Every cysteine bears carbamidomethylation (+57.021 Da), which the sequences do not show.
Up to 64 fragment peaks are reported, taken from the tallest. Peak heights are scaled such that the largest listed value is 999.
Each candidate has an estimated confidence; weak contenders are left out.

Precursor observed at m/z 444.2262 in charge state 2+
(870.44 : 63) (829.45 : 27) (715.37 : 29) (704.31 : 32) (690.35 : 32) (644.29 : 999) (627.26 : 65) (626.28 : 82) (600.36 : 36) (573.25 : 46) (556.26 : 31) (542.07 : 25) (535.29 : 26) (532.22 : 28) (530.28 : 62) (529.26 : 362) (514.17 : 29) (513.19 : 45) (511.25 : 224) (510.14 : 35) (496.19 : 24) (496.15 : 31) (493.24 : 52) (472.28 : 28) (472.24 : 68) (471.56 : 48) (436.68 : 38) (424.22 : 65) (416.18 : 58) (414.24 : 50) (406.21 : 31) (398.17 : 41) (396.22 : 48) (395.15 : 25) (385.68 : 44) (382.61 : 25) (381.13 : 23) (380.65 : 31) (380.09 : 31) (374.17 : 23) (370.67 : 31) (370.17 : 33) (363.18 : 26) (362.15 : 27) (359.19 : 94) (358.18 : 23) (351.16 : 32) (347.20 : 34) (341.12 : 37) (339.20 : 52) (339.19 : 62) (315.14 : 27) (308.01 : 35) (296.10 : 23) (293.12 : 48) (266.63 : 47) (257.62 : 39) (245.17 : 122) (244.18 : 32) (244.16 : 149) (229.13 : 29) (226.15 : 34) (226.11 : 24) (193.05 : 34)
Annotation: y3 +DPK at 359.19, y4 +L at 472.28, y5 +K at 600.36, b4 at 416.18, b5 +L at 529.26, b6 +D at 644.29, y2-H2O at 226.15, b4-H2O at 398.17, b5-H2O at 511.25, b6-H2O at 626.28, b6-NH3 at 627.26, int(DKLD) at 472.24
Likeliest peptide: DGDKLDPK, probability 99%
Modified residues: none
Chemical formula: C37H62N10O15
Mass error: -2.0 ppm
Backbone bonds with an ion: 4 of 7
Taxon: Caulobacter vibrioides
Observed mass: 886.438 Da

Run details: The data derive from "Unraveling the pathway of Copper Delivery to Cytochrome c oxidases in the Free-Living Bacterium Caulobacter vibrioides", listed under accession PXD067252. The sample material stems from Caulobacter vibrioides NA1000. Sample details: strain: NA1000; material: whole cells. Proteins were cut into peptides with trypsin. Acquisition was done on timsTOF Pro.